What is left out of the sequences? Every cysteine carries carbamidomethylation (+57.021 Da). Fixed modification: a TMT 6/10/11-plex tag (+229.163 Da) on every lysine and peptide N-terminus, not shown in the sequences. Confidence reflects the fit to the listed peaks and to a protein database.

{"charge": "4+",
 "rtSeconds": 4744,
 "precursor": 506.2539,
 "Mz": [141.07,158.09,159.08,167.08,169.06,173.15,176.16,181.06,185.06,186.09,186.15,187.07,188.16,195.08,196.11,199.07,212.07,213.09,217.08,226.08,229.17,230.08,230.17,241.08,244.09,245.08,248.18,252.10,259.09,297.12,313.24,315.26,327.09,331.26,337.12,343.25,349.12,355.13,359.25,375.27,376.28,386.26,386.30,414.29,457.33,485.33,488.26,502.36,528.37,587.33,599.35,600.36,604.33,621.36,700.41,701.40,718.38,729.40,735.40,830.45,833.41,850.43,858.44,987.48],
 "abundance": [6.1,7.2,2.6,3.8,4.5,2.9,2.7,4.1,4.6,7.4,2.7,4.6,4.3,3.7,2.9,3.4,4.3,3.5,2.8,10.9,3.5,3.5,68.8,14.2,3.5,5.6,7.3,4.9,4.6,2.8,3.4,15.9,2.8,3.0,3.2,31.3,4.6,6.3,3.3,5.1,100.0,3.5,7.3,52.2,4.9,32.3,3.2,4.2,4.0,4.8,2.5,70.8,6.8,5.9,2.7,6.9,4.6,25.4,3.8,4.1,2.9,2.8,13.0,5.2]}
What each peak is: 376.28 = y1 +K, 621.36 = y3 +NM, 735.40 = y4 +N, 850.43 = y5 +D, 343.25 = b1 +L, 414.29 = b2 +A, 485.33 = b3 +A, 600.36 = b4 +D, 729.40 = b5 +E, 858.44 = b6 +E, 987.48 = b7 +E, 359.25 = y1-NH3, 604.33 = y3-NH3, 718.38 = y4-NH3, 833.41 = y5-NH3, 315.26 = a1, 386.30 = a2, 457.33 = a3, 701.40 = a5, 830.45 = a6, 158.09 = int NA-CO, 159.08 = int AD-CO, 186.09 = int NA, 187.07 = int AD, 217.08 = int DE-CO, 226.08 = int EN-H2O, 230.08 = int DN, 241.08 = int EE-H2O, 244.09 = int EN, 245.08 = int DE, 259.09 = int EE, 230.17 = tag ion
Putative peptide: LAADEEENADNNMK, probability 0.99
Modifications: only the fixed ones; Molecular formula: C77[13C]8H138N20[15N]2O32S; Precursor mass error: +4.3 ppm; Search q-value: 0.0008; Measured neutral mass: 2020.986 Da; Stretches of unproven order: N8-A9, N12-M13

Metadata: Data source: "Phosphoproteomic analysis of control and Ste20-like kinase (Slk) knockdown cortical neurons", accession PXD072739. The sample derives from Mus musculus. The sample: material: cultured cortical neurons; time: 14-15 days in vitro; medium: Basal Medium Eagle with B-27, FBS, glucose, L-glutamine; extract: phosphopeptide enrichment; mixed conditions: control vector (channels 126-128C) and Slk knockdown shRNA (channels 129N-131). Protease for the digest: trypsin. The measurements used Q Exactive as the mass spectrometer and HCD for fragmentation.